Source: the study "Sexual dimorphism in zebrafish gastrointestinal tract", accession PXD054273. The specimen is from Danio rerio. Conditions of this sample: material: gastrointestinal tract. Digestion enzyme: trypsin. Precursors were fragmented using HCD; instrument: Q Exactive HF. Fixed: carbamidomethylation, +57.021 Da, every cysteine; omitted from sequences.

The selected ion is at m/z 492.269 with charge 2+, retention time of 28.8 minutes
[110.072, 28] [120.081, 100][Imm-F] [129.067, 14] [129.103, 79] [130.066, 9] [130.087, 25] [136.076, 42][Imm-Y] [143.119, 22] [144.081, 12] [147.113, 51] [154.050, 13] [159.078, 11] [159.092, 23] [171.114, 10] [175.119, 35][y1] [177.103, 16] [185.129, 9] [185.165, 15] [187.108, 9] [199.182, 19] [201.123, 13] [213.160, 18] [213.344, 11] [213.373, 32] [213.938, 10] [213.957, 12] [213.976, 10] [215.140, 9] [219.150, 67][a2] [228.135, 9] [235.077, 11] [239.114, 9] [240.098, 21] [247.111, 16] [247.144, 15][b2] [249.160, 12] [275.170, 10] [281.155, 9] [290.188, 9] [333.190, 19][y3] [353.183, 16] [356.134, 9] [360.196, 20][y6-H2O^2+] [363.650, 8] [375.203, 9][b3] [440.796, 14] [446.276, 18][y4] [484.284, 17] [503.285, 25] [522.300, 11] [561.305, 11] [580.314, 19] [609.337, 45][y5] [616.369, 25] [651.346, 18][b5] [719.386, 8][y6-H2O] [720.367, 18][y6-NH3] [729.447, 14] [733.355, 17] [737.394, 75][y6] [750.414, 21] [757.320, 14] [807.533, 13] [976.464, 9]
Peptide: FVQYLASR
How sure: 99%
Lower-ranked matches: none in contention
Mods: none | Formula: C46H70N12O12 | Share of listed intensity explained: 37% | From protein: Phosphatidylinositol binding clathrin assembly protein a isoform X1 (picalma, A0AC58GJ72) | Species: Danio rerio | Order not shown by the fragments: F1-V2, A6-S7